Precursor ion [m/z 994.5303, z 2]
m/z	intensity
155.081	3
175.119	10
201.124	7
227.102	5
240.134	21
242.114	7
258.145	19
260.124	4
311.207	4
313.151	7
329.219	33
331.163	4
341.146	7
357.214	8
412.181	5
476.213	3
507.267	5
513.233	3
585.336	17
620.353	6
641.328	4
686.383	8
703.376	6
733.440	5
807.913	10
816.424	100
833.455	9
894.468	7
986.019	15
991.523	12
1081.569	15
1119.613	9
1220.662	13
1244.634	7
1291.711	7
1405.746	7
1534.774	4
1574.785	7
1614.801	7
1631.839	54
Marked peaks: y1 175.12, b2 201.12, PE internal 227.10, b3-H2O 240.13, b3 258.15, a4 329.22, PEN internal 341.15, b4 357.21, PENA internal 412.18, y4 507.27, PENAT internal 513.23, y5 620.35, PENATK internal 641.33, y12^2+ 703.38, y6 733.44, y14-NH3^2+ 807.91, y14^2+ 816.42, y16^2+ 894.47, precursor-NH3^2+ 986.02, y8 991.52, y9 1119.61, y10 1220.66, y11 1291.71, y12 1405.75, y13 1534.77, y14-NH3 1614.80, y14 1631.84
Ranking:
  LSGVPENATKEEILNAFR - almost certain
Modified residues: none; Theoretical neutral mass: 1987.0375 Da; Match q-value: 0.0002; Protein: RNA binding motif protein 6 (Rbm6, S4R1W5); Species: Mus musculus; Measured neutral mass: 1987.046 Da; Order not fixed by the main ion series: L1-S2, N15-F17

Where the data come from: The sample originates from Mus musculus. The sample: material: nuclear extract; extract: GFP-trap immunoprecipitate. Proteolysis: trypsin. Fragmentation: HCD; instrument: Q Exactive HF-X.